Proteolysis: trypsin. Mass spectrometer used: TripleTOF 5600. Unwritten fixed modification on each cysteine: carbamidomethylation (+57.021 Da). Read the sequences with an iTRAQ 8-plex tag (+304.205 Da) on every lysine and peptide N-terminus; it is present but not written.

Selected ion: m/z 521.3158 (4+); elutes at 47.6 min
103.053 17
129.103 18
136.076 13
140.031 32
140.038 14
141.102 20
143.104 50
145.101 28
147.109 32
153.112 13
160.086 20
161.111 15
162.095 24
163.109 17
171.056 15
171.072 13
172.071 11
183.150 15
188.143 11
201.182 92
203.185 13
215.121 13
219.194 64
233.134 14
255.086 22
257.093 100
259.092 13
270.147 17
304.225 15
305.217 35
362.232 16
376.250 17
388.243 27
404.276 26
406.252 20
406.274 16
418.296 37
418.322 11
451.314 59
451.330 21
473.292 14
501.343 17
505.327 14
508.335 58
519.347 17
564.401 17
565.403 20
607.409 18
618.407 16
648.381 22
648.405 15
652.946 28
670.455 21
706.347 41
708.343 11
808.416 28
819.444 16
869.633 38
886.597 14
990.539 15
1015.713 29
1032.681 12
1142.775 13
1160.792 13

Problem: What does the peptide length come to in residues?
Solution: 14 residues.

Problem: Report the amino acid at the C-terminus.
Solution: K = lysine.

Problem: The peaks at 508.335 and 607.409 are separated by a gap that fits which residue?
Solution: Gap 99.074: valine (V), residue mass 99.068.

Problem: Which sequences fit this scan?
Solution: TIECISLIGLAVGK
ID confidence: 99%
Also possible: n/a

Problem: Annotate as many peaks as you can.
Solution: 451.314 y1 | 508.335 y2 | 607.409 y3 | 406.252 b1 | 519.347 b2 | 648.381 b3 | 808.416 b4 | 501.343 b2-H2O | 990.539 b6-H2O

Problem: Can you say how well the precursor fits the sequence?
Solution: theoretical_mz=521.3168; error=-1.9 ppm.